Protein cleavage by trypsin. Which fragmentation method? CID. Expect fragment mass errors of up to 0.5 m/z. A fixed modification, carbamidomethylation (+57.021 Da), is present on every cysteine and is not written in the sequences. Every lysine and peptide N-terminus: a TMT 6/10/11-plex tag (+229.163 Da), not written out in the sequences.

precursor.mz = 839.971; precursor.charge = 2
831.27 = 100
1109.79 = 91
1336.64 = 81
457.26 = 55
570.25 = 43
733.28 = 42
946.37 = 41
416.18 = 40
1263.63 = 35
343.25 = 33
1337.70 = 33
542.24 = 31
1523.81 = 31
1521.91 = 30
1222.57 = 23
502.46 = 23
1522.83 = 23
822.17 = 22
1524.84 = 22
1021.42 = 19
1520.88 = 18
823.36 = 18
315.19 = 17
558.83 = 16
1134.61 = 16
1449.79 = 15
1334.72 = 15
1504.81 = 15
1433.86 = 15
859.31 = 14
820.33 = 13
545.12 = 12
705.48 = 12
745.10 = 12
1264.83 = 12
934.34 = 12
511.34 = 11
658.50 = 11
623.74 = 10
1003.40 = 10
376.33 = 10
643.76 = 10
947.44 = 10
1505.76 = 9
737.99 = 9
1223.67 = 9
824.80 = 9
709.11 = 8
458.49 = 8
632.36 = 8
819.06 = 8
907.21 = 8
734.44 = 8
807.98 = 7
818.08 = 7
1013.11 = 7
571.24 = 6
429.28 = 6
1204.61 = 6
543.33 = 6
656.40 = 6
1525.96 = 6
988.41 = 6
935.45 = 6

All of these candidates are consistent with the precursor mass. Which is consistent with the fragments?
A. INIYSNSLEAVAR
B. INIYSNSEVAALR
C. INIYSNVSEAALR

Answer: A
The b and y ion matches total 21 for A, 15 for B and 14 for C.

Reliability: 0.99
Peak identities: 416.18 is y4 | 545.12 is y5 | 859.31 is y8 | 946.37 is y9 | 1222.57 is y11 | 1336.64 is y12 | 343.25 is b1 | 457.26 is b2 | 570.25 is b3 | 733.28 is b4 | 820.33 is b5 | 934.34 is b6 | 1021.42 is b7 | 1134.61 is b8 | 1263.63 is b9 | 1334.72 is b10 | 1433.86 is b11 | 1504.81 is b12 | 1204.61 is y11-18 | 1003.40 is b7-18 | 315.19 is a1 | 429.28 is a2 | 542.24 is a3 | 705.48 is a4 | 831.27 is precursor-18^2+ | 571.24 is b3 isotope | 734.44 is b4 isotope | 935.45 is b6 isotope | 947.44 is y9 isotope | 1223.67 is y11 isotope | 1264.83 is b9 isotope | 1337.70 is y12 isotope | 1505.76 is b12 isotope